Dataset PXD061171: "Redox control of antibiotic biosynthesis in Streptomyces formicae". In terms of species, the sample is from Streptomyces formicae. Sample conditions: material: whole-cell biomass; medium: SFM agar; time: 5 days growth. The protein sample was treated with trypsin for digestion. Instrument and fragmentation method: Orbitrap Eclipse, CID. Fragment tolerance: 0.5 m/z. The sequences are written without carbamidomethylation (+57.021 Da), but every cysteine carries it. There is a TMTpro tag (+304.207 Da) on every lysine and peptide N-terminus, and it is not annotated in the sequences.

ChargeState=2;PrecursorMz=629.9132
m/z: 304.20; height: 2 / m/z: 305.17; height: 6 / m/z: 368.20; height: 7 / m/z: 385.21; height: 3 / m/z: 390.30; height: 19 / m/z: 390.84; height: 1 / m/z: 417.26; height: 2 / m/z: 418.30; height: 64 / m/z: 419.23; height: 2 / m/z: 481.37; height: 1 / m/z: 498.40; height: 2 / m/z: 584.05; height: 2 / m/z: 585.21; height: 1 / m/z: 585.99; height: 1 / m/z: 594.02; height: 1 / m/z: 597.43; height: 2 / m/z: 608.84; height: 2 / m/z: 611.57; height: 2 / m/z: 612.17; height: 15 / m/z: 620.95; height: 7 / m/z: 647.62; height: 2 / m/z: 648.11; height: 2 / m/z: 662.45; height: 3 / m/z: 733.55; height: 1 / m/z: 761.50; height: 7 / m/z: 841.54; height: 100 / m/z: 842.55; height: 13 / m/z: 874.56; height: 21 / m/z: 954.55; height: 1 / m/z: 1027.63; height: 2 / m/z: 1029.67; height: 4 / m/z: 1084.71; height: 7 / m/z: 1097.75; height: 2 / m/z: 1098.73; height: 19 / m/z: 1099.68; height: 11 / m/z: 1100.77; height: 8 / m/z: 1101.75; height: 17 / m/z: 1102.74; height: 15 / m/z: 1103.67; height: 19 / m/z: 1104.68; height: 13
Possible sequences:
* IPFVLPLR - almost certain, 99%
Formula: C56[13C]7H104N12[15N]2O12
Calculated monoisotopic mass: 1257.8134 Da
Matched intensity: 62%
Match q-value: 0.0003
Source protein: NACHT domain-containing protein (KY5_6371, A0A291QI41)
Residues: 327-334
Assigned peaks: 385.21 -> y3 +PLR, 597.43 -> y5 +VL, 841.54 -> y7 +PF, 418.30 -> b1 +I, 662.45 -> b3 +PF, 761.50 -> b4 +V, 874.56 -> b5 +L, 1084.71 -> b7 +PL, 368.20 -> y3-NH3, 390.30 -> a1, 620.95 -> parent-H2O++, 419.23 -> b1 13C, 842.55 -> y7 13C